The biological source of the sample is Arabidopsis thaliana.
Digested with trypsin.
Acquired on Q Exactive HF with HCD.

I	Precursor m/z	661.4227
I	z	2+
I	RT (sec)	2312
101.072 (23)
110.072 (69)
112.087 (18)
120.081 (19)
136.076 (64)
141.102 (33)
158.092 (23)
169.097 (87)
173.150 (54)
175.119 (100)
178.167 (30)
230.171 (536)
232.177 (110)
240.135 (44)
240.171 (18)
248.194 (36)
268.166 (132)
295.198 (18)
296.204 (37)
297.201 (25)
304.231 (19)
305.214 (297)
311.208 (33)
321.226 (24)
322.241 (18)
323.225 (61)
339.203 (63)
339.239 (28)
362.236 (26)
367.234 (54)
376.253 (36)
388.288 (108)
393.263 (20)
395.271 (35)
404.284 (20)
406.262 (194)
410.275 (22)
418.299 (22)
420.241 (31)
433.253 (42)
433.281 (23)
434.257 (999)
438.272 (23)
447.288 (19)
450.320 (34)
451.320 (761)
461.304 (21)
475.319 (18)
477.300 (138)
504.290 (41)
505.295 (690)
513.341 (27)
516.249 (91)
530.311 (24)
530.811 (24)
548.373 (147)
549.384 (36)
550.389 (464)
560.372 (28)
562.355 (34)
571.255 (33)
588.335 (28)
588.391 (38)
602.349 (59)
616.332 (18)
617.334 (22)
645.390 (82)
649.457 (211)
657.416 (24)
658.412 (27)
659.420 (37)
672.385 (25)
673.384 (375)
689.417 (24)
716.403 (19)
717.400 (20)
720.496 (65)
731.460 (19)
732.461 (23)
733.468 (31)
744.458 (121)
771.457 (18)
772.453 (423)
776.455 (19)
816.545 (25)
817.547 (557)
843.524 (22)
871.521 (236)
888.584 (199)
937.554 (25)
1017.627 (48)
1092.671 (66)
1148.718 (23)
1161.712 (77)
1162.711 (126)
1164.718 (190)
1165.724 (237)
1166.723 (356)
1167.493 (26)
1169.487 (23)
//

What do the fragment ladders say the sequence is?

Precursor m/z 661.4227, charge 2+, neutral mass 1320.831 Da.

y ions in order from the C-terminus, measured from water plus a proton (19.018):
y1 451.320: +432.302 = K(+304.21)
y2 550.389: +99.069 = V
y3 649.457: +99.068 = V
y4 720.496: +71.039 = A
y5 817.547: +97.051 = P
y6 888.584: +71.037 = A
Mass difference, last y ion to MH+: 433.25 = E with the terminal +304.21

b ions in order from the N-terminus, measured from a proton (1.007):
b1 434.257: +433.250 = E with the terminal +304.21
b2 505.295: +71.038 = A
b3 602.349: +97.054 = P
b4 673.384: +71.035 = A
b5 772.453: +99.069 = V
b6 871.521: +99.068 = V
Step from the final b ion to the whole peptide (MH+ - H2O): 432.31 = K(+304.21)

(tmtpro)-EAPAVVK(tmtpro) matches; calculated mass 1320.826 Da.

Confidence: 0.99
Assigned peaks: [(141.10, "internal AP-CO"), (169.10, "internal AP"), (240.14, "internal APA"), (268.17, "internal PAV"), (305.21, "whole tag"), (339.20, "internal APAV"), (367.23, "internal PAVV"), (406.26, "a1"), (434.26, "b1"), (451.32, "y1"), (477.30, "a2"), (505.30, "b2"), (550.39, "y2"), (602.35, "b3"), (645.39, "a4"), (649.46, "y3"), (673.38, "b4"), (720.50, "y4"), (744.46, "a5"), (772.45, "b5"), (817.55, "y5"), (843.52, "a6"), (871.52, "b6"), (888.58, "y6")]